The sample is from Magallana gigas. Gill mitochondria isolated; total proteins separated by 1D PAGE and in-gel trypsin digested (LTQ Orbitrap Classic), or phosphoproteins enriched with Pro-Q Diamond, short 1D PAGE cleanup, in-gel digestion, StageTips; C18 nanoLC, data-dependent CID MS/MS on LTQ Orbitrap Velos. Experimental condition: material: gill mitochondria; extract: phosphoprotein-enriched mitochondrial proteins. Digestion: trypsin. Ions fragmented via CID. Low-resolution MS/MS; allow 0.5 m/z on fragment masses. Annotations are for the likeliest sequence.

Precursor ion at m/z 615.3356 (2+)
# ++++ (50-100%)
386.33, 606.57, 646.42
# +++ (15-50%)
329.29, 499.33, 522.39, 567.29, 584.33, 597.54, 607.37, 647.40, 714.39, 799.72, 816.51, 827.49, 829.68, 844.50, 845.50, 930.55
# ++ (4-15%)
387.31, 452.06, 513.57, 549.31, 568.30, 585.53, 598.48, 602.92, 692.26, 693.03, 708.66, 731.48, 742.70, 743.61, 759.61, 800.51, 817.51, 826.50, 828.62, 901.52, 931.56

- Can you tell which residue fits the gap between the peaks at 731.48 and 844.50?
  For a gap of 113.02, the match is leucine or isoleucine (L/I), with residue mass 113.08.

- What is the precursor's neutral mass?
  1228.657 Da, found by subtracting 1.00728 from the m/z and multiplying the difference by 2.

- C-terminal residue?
  R (arginine).

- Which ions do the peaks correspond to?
  646.42 -> y6 | 386.33 -> y4 | 606.57 -> prec-H2O^2+ | 844.50 -> b8 | 567.29 -> b6-NH3 | 499.33 -> y5 | 522.39 -> y10^2+ | 647.40 -> y6 isotope | 827.49 -> b8-NH3 | 816.51 -> y8 | 329.29 -> y3 | 930.55 -> y9 | 845.50 -> b8 isotope | 584.33 -> b6 | 714.39 -> b7-NH3 | 901.52 -> b9 | 731.48 -> b7 | 387.31 -> y4 isotope | 826.50 -> b8-H2O | 828.62 -> b8-NH3 isotope | 817.51 -> y8 isotope | 759.61 -> y7 | 931.56 -> y9 isotope | 568.30 -> b6-NH3 isotope

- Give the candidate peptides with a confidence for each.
  1. GELNGIFLGPGR, probability 0.99

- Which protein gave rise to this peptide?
  Uncharacterized protein (A0A8W8JT75), residues 24 to 35 (other genes whose proteins hold it: 2).

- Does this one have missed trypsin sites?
  No, none.

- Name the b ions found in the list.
  b6, b7, b8 and b9.

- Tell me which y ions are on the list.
  y3, y4, y5, y6, y7, y8, y9 and y10.